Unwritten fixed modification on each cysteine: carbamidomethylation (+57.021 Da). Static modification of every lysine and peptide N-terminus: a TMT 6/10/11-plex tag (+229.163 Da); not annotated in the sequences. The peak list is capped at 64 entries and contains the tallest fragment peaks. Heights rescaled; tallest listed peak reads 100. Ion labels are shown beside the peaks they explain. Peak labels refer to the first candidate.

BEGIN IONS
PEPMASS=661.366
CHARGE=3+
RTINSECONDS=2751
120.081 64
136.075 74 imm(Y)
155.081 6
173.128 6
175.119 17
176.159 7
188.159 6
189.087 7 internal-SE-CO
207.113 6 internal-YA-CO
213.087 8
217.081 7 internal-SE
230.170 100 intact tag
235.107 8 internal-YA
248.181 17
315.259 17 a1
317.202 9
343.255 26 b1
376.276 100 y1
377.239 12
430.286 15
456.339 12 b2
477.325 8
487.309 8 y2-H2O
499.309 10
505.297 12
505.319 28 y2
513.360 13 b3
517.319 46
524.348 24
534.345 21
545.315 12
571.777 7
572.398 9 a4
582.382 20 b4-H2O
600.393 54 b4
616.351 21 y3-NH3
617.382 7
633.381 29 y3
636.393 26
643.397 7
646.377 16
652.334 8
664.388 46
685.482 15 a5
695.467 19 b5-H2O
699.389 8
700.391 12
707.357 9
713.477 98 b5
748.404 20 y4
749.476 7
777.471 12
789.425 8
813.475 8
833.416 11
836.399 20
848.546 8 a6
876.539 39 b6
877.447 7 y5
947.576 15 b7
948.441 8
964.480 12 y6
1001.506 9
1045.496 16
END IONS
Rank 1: ILGSLYAASEDQEK (confidence 99%)
Calculated monoisotopic mass: 1981.0774 Da | Explained intensity: 59% | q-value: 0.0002 | Precursor neutral mass: 1981.076 Da | Order taken from the database: none

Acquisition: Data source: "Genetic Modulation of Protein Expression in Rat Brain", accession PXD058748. The origin of the sample is Rattus norvegicus. Sample details: material: whole brain. The peptides result from digestion with trypsin. Instrument and fragmentation method: Orbitrap Fusion, HCD.